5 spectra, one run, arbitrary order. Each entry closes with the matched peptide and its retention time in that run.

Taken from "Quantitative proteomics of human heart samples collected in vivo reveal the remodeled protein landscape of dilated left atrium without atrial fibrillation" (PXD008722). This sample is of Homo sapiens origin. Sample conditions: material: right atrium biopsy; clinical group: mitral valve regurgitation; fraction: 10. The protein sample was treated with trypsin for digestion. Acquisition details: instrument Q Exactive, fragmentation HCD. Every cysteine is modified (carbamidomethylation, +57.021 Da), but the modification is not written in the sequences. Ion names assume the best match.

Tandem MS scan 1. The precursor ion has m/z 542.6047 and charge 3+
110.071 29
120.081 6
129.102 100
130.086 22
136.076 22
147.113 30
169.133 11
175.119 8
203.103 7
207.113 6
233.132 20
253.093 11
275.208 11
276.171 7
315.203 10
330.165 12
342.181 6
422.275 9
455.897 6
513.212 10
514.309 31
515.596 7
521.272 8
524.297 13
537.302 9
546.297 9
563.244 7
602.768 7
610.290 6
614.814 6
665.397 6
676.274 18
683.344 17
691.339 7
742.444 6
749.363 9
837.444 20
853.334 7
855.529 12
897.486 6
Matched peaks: y1 +K at 147.113, y2 +K at 275.208, y3 +F at 422.275, y4 +D at 537.302, y5 +K at 665.397, y7 +GD at 837.444, y10++ +DYI at 614.814, y11++ +H at 683.344, y11+++ at 455.897, b4 at 513.212, b5 +Y at 676.274, b10++ at 602.768, y1-H2O at 129.102, y1-NH3 at 130.086, a2 at 233.132, prec-CH4SO+++ at 521.272, HD internal at 253.093, FK internal at 276.171, immonium H at 110.071, immonium F at 120.081, immonium Y at 136.076
Proposed peptide: M[Oxidation]LHDYIGDKDFKK - 99%
RT: 18.0 min

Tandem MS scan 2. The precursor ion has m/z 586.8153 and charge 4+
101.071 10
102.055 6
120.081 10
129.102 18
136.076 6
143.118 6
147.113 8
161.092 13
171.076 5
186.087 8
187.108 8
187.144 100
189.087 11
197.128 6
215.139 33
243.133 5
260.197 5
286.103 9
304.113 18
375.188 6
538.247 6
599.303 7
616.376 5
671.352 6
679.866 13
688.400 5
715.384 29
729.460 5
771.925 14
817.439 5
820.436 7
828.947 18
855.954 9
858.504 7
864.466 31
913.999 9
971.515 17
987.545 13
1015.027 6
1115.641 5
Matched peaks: y1 +K at 147.113, y2 +L at 260.197, y5 +NNK at 616.376, y6 +L at 729.460, y7 +E at 858.504, y8 +E at 987.545, y9 +K at 1115.641, y11++ +NE at 679.866, y12++ +A at 715.384, y13++ +L at 771.925, y14++ +N at 828.947, y15++ +A at 864.466, y16++ +V at 913.999, y17++ +D at 971.515, y18++ +S at 1015.027, b2 +TL at 215.139, y1-H2O at 129.102, y11-NH3++ at 671.352, y14-NH3++ at 820.436, y15-NH3++ at 855.954, b2-H2O at 197.128, b6-H2O at 599.303, a2 at 187.144, TS-CO internal at 161.092, TS-H2O internal at 171.076, AN internal at 186.087, TS internal at 189.087, EL internal at 243.133, TSD-H2O internal at 286.103, TSD internal at 304.113, immonium E at 102.055
Proposed peptide: TLTSDVANLANEKEELNNKLK - 99%
RT: 42.9 min

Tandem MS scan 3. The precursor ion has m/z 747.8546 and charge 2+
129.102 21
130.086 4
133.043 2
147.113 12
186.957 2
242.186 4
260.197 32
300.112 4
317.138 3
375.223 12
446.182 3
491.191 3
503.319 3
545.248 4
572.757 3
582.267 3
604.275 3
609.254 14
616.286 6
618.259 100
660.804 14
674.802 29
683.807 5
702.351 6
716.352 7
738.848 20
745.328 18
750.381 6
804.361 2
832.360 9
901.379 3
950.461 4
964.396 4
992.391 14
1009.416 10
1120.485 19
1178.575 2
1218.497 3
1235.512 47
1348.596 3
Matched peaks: y1 +K at 147.113, y2 +I at 260.197, y3 +D at 375.223, y4 +K at 503.319, y6 +SC at 750.381, y8 +AE at 950.461, y10 +EV at 1178.575, b2 +CR at 317.138, b3 +E at 446.182, b4 +V at 545.248, b5 +A at 616.286, b6 +E at 745.328, b7 +S at 832.360, b8 +C at 992.391, b9 +K at 1120.485, b10 +D at 1235.512, b10++ at 618.259, b11 +I at 1348.596, b11++ at 674.802, y1-H2O at 129.102, y1-NH3 at 130.086, y2-H2O at 242.186, b2-NH3 at 300.112, b10-NH3 at 1218.497, b10-H2O++ at 609.254, a1 at 133.043, a7 at 804.361, a8 at 964.396, prec-H2O++ at 738.848, SCKD internal at 491.191
Proposed peptide: CREVAESCKDIK - 99%
RT: 8.6 min

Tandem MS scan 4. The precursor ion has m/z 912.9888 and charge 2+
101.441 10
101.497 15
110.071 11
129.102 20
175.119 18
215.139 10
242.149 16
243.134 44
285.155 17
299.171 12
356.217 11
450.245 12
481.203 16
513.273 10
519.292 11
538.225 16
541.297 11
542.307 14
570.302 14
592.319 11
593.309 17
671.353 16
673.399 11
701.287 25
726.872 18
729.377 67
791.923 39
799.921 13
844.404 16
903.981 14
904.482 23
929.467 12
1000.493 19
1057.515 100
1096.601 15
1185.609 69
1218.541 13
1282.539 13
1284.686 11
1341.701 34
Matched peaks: y1 +R at 175.119, y4 +AFG at 450.245, y6 +AA at 592.319, y7 +H at 729.377, y8 +D at 844.404, y10 +GV at 1000.493, y11 +G at 1057.515, y12 +K at 1185.609, y12++ at 593.309, y13 +V at 1284.686, y14 +G at 1341.701, y14++ at 671.353, y16++ +LQ at 791.923, b2 +LE at 243.134, b3 +L at 356.217, b5 +QG at 541.297, b11 at 1096.601, y15-NH3++ at 726.872, a2 at 215.139, prec-H2O++ at 903.981, prec-NH3++ at 904.482, LQ internal at 242.149, QGV internal at 285.155, LQG internal at 299.171, immonium H at 110.071
Proposed peptide: LELQGVKGGVDHAAAFGR - 99%
RT: 33.1 min

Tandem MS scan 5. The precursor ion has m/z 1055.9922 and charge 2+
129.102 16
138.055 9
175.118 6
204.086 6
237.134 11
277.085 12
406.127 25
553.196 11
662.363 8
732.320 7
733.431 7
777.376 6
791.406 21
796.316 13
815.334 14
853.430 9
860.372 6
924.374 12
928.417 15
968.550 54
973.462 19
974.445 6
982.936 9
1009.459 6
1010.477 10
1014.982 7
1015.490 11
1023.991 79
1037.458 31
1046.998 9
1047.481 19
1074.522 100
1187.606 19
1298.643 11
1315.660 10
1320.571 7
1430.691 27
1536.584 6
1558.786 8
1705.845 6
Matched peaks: y5 at 662.363, y6 +E at 791.406, y9 +PAD at 1074.522, y10 +L at 1187.606, y11 +Q at 1315.660, y12 +D at 1430.691, y13 +K at 1558.786, y14 +F at 1705.845, y14++ at 853.430, b2 +M[Oxidation]E at 277.085, b3 +E at 406.127, b4 +F at 553.196, b6 +KD at 796.316, b7 +Q at 924.374, b8 +L at 1037.458, b11 +PAD at 1320.571, b16++ at 982.936, y1-H2O at 129.102, y11-NH3 at 1298.643, y16-H2O++ at 973.462, b6-CH4SO at 732.320, b7-CH4SO at 860.372, a8 at 1009.459, prec-CH4SO++ at 1023.991, prec-NH3++ at 1047.481
Proposed peptide: M[Oxidation]EEFKDQLPADECNKLK - 99%
RT: 26.2 min